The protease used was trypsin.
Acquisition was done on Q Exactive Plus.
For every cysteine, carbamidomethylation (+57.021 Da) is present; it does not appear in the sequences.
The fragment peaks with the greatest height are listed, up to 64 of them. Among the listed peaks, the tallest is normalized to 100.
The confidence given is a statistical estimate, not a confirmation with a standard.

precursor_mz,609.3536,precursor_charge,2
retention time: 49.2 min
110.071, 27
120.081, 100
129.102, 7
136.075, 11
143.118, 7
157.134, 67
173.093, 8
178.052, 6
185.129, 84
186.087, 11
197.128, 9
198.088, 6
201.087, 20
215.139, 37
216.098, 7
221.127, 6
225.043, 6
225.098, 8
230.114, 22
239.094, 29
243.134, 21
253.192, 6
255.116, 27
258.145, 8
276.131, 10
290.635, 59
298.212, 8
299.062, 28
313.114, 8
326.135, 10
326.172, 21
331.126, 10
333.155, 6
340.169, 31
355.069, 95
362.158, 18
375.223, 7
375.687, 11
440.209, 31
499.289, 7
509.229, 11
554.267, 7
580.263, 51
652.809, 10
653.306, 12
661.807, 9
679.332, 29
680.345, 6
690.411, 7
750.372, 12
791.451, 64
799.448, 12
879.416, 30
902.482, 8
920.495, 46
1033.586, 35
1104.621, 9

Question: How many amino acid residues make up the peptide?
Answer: 11 residues in total.

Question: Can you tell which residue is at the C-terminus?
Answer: Lysine (K)

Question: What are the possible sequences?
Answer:
1. LALETTTLVEK, probability 99%

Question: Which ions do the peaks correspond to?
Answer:
- 129.102: y1-H2O
- 157.134: a2
- 185.129: b2
- 258.145: y2-H2O
- 298.212: b3
- 375.223: y3
- 690.411: y6
- 791.451: y7
- 902.482: y8-H2O
- 920.495: y8
- 1033.586: y9
- 1104.621: y10

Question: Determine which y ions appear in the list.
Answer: y3, y6, y7, y8, y9 and y10.

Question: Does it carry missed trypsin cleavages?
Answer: The peptide contains none.

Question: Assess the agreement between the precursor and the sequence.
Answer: The mass error is +1.0 ppm, as the calculated m/z is 609.3530.